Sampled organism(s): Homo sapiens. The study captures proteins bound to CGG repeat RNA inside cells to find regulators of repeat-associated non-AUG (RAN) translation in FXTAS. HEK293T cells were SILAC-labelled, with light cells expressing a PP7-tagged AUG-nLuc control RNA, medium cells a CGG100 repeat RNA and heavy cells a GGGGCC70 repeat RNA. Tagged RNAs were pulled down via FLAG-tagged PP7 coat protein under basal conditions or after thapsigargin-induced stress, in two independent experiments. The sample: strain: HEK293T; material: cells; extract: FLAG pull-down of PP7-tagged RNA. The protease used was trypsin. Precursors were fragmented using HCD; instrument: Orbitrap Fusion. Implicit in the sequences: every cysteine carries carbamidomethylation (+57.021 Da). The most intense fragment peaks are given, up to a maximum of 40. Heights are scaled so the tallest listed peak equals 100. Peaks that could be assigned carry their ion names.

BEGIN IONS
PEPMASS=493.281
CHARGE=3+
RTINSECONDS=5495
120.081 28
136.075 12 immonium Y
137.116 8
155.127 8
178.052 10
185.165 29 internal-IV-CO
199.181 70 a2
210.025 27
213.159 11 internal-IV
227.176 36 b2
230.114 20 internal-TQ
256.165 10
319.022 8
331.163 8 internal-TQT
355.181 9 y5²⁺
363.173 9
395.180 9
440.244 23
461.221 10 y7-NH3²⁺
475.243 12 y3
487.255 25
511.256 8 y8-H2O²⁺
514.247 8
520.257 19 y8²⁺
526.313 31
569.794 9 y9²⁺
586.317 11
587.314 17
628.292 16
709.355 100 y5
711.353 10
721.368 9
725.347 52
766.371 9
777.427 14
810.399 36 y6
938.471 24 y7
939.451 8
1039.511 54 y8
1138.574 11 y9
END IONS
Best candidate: ILIVTQTPHYMR(+6.02)
Match probability: 0.99
Formula: C61[13C]6H110N18O17S
Calculated monoisotopic mass: 1476.8218 Da
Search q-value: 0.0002
Source protein: La-related protein 1 (LARP1, Q6PKG0)
Taxon: Homo sapiens
Observed mass: 1476.821 Da
Residues whose order the peaks leave open: P8-H9, Y10-R12